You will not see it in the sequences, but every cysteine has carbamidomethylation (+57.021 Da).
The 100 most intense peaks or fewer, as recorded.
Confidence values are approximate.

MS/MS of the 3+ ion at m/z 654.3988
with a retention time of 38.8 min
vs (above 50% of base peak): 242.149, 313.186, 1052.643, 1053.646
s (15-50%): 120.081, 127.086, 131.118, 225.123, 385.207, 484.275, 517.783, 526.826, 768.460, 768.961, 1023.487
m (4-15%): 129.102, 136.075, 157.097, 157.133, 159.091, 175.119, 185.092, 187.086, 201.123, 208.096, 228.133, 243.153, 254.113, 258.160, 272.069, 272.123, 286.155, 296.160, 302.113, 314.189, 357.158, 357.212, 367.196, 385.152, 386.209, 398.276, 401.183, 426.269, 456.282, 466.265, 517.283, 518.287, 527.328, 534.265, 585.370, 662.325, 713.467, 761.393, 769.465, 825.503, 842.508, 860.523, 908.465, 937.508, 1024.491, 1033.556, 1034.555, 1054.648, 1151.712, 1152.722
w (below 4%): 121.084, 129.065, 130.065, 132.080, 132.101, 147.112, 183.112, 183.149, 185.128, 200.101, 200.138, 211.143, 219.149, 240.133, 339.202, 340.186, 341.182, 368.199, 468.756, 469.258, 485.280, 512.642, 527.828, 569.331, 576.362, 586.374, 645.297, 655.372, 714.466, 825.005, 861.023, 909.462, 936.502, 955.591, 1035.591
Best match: LQALPSSLVPLEKPVTLR (prob. 0.99)
Formula: C90H157N23O25
Calculated mass: 1960.1721 Da
From protein: Platelet glycoprotein VI (GP6, Q9HCN6)
Residues: 30-47
Taxon: Homo sapiens
Measured neutral mass: 1960.175 Da
Stretches of unproven order: L1-Q2, P5-L8, P14-L17
Annotation: 157.097: int(PS-CO); 157.133: int(AL-CO); 175.119: y(1); 183.112: int(SL-H2O); 183.149: int(LP-CO); 185.092: int(PS); 185.128: int(AL); 200.101: int(QA); 201.123: int(SL); 211.143: int(LP); 225.123: b(2)-NH3; 242.149: b(2); 243.153: b(2) 13C; 254.113: int(PSS-H2O); 272.123: int(PSS); 296.160: b(3)-NH3; 313.186: b(3); 314.189: b(3) 13C; 340.186: int(PLE); 385.207: int(LPSS); 386.209: int(LPSS) 13C; 398.276: a(4); 426.269: b(4); 484.275: int(PSSLV); 485.280: int(PSSLV) 13C; 526.826: y(9)²⁺; 527.328: y(9)²⁺ 13C; 527.828: y(9)²⁺ 13C2; 576.362: y(10)²⁺; 585.370: y(5); 586.374: y(5) 13C; 713.467: y(6); 714.466: y(6) 13C; 768.460: y(14)²⁺; 768.961: y(14)²⁺ 13C; 769.465: y(14)²⁺ 13C2; 825.005: y(15)²⁺; 825.503: y(15)²⁺ 13C; 842.508: y(7); 860.523: y(16)²⁺; 861.023: y(16)²⁺ 13C; 955.591: y(8); 1052.643: y(9); 1053.646: y(9) 13C; 1054.648: y(9) 13C2; 1151.712: y(10); 1152.722: y(10) 13C

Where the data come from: The origin of the sample is Homo sapiens. Sample details: material: urine; clinical group: healthy; extract: protein fraction (ultrafiltration retentate, digested); fraction: fraction 6; method: LC-MS/MS, Q Exactive. Dissociation method: HCD.